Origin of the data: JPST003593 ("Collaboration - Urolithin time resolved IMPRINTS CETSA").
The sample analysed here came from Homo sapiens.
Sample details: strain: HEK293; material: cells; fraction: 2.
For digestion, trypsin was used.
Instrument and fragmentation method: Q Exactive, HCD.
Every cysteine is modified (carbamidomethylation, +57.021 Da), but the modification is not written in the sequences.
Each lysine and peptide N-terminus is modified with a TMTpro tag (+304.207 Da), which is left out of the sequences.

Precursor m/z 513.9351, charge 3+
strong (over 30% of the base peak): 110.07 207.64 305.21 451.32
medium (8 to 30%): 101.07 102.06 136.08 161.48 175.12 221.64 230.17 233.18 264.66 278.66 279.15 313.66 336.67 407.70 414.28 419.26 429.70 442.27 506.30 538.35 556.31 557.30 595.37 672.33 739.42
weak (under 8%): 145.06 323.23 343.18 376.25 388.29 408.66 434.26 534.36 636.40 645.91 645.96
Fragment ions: y1 +K at 451.32, y2 +S at 538.35, y3 +G at 595.37, y5 +GS at 739.42, b1 +H at 442.27, b1 2+ at 221.64, b2 +D at 557.30, b2 2+ at 279.15, b3 +N(deam) at 672.33, b3 2+ at 336.67, b5 2+ +EG at 429.70, a1 at 414.28, int. GS at 145.06, Imm-E at 102.06, Imm-H at 110.07, intact tag at 305.21
Ranking:
#1 HDN(deam)EGSGSK	very high
Formula: C51[13C]14H104N14[15N]4O24; Theoretical neutral mass: 1538.7822 Da; Share of listed intensity explained: 54%; Bond coverage: 8 of 8; Protein's organism: Homo sapiens; Neutral mass: 1538.783 Da